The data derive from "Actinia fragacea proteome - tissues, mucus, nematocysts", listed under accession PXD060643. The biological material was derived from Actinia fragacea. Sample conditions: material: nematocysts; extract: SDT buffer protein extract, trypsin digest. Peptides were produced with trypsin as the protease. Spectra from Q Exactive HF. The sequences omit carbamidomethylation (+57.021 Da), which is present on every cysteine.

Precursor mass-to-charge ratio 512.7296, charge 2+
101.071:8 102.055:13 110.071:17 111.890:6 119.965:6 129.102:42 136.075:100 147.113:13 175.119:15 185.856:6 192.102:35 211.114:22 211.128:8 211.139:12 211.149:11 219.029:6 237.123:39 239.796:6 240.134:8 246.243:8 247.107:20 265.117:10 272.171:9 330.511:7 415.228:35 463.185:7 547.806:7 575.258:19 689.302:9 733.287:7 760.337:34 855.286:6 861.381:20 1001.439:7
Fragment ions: 147.113 is y1 +K | 415.228 is y4 +PNG | 575.258 is y5 +C | 689.302 is y6 +N | 760.337 is y7 +A | 861.381 is y8 +T | 265.117 is b2 +YT | 129.102 is y1-18 | 247.107 is b2-18 | 237.123 is a2 | 136.075 is imm Y
Shortlist:
#1 YTANCPNGK 0.99
Chemical formula: C42H65N13O15S; Calculated mass: 1023.4444 Da; Precursor error: +0.3 ppm; Bond coverage: 6 of 8; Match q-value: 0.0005; Neutral mass: 1023.445 Da